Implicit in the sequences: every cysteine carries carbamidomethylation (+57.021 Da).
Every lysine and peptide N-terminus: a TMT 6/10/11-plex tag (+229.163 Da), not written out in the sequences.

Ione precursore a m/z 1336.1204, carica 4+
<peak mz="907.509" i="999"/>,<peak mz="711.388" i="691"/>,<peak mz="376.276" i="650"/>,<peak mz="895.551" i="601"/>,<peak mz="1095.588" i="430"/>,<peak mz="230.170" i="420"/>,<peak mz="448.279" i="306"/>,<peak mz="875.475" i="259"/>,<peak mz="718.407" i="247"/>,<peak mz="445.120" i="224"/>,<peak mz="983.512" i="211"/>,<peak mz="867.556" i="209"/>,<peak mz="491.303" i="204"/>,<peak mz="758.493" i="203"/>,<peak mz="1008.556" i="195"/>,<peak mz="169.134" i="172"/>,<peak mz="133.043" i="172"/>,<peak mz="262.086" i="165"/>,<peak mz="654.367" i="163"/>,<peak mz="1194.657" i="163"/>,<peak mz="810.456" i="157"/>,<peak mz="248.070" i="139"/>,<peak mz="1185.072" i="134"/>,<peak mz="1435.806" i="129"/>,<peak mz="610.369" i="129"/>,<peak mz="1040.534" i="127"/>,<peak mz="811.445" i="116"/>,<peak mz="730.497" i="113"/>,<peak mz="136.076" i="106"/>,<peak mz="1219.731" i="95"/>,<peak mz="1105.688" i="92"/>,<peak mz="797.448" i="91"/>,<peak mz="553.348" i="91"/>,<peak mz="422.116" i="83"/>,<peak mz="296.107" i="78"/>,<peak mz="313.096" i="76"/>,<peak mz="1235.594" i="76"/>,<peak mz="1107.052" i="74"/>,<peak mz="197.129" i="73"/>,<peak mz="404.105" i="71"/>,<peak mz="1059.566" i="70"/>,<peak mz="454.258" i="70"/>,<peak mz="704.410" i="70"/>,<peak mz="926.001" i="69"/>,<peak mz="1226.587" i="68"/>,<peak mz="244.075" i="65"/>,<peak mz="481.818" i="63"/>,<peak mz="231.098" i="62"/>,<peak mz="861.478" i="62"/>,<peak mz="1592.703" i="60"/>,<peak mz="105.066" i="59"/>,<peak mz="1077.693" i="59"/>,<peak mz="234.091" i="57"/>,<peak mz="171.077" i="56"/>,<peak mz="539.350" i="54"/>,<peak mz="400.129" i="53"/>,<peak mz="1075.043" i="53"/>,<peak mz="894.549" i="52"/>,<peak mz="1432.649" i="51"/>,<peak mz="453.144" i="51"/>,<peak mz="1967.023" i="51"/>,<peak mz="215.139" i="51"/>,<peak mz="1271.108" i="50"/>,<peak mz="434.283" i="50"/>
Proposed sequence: GNKHPINSEWQTDNCETCTCYETEISCCTLVSTPVGYDK (almost certain)
PTMs: only the fixed ones
Formula: C216[13C]12H353N56[15N]3O78S5
Calculated monoisotopic mass: 5340.4387 Da
Precursor error: +2.6 ppm
Intensity explained: 86%
Cleavages seen: 21 of 38
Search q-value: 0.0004
Organism: Homo sapiens
Measured neutral mass: 5340.452 Da
Residues the ladder does not order: G1-K3, P5-I6, S8-E9, C15-E16, C18-L30
Ion assignments:
133.043  imm(C(cam))
136.076  imm(Y)
169.134  int. PV-CO
197.129  int. PV
215.139  int. TL
230.170  tag ion
231.098  int. ET
234.091  int. TC-CO
244.075  int. TC-H2O
248.070  int. SC
262.086  int. TC
376.276  y1
404.105  int. CTC-H2O
422.116  int. CTC
448.279  b4(2+)
453.144  int. CYE
454.258  y6(2+)
491.303  y2
553.348  b6(2+)
610.369  b7(2+)
654.367  y3
711.388  y4
718.407  b9(2+)
730.497  a3
758.493  b3
810.456  y5
811.445  b10(2+)
867.556  a4
875.475  b11(2+)
895.551  b4
907.509  y6
926.001  b12(2+)
983.512  b13(2+)
1008.556  y7
1040.534  b14(2+)
1077.693  a6
1095.588  y8
1105.688  b6
1185.072  b16(2+)
1194.657  y9
1219.731  b7
1226.587  b17-H2O(2+)
1235.594  b17(2+)
1435.806  b9

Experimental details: Sample organism: Homo sapiens. Experimental condition: material: seminal plasma. Digest: trypsin. Instrument and fragmentation method: LTQ Orbitrap Velos, HCD.